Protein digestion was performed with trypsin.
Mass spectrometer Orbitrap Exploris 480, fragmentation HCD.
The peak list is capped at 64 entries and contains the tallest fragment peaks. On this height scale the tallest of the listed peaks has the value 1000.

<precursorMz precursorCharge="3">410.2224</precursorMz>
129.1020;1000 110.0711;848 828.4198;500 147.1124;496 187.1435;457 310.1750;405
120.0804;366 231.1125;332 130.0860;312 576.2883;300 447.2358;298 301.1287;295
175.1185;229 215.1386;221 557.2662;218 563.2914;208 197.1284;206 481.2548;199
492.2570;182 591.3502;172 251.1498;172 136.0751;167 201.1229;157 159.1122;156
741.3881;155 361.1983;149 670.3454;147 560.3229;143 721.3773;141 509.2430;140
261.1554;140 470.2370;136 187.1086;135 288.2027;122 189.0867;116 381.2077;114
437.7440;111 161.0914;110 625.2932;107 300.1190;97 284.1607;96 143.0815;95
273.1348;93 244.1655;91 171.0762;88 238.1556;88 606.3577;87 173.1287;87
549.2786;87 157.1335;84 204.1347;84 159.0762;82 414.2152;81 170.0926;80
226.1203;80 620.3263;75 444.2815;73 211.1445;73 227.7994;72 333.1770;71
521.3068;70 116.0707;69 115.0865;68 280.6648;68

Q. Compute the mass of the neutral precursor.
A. From (m/z − 1.00728) × 3 we get 1227.645 Da.

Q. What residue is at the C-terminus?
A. Lysine, K.

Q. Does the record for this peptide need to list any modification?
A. None.

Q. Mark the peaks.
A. [(147.11, "y1"), (204.13, "y2"), (333.18, "y3"), (470.24, "y4"), (557.27, "y5"), (670.35, "y6"), (741.39, "y7"), (828.42, "y8"), (187.11, "b2"), (129.10, "y1-18"), (130.09, "y1-17"), (159.11, "a2"), (110.07, "H immonium")]

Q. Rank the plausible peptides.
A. VSTISALSHEGK
Chance of being right: 0.99